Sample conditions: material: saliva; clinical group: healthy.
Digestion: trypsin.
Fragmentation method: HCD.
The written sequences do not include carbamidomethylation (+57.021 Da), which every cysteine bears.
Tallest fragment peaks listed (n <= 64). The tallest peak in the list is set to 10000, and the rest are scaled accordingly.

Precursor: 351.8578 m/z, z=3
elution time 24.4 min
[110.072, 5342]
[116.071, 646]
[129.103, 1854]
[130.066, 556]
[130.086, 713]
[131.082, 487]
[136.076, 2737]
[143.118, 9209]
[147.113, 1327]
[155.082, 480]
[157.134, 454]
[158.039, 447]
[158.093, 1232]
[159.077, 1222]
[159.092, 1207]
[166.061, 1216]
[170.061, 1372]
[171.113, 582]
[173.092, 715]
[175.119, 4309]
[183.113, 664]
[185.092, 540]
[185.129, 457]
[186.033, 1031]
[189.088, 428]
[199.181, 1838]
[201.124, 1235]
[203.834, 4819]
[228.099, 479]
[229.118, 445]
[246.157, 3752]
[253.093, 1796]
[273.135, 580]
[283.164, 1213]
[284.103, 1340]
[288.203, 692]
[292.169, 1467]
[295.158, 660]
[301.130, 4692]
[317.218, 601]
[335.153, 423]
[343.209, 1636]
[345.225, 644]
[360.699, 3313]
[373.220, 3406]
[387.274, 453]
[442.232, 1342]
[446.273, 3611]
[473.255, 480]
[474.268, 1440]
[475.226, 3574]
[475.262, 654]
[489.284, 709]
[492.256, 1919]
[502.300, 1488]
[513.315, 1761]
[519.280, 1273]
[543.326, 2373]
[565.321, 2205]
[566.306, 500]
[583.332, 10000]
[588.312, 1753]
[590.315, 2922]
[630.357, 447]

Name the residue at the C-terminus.
That is arginine (R).

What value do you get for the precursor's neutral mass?
1052.552 Da, calculated as (m/z − 1.00728) × 3.

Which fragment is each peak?
175.119	y1
288.203	y2
345.225	y3
446.273	y4
583.332	y5
292.169	y5++
360.699	y6++
442.232	y7++
295.158	y7+++
171.113	b2
158.093	y1-NH3
565.321	y5-H2O
566.306	y5-NH3
283.164	y5-H2O++
143.118	a2
131.082	internal-TG-CO
159.077	internal-TG
273.135	internal-YH-CO
301.130	internal-YH
110.072	H immonium
136.076	Y immonium

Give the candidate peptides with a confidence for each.
GIYHHTGLR
Probability: 99%